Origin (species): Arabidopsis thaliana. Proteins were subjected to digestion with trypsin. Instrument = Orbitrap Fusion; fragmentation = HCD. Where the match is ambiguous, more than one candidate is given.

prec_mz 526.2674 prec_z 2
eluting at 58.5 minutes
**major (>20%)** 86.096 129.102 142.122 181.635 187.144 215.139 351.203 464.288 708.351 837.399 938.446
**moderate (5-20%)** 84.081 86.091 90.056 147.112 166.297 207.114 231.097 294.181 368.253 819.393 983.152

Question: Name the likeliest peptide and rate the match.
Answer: LTEEDLGFK
Certainty: very strong, 99%

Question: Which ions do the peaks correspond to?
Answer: 147.112: y1, 294.181: y2, 351.203: y3, 464.288: y4, 708.351: y6, 837.399: y7, 938.446: y8, 215.139: b2, 129.102: y1-18, 819.393: y7-18, 187.144: a2, 231.097: int. TE, 84.081: K-17 immonium, 86.096: L/I immonium

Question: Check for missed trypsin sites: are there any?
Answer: Missed sites: 0.

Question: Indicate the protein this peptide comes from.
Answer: Patellin-6 (PATL6, Q9SCU1), residues 118 to 126; it is shared, with other genes numbering 1.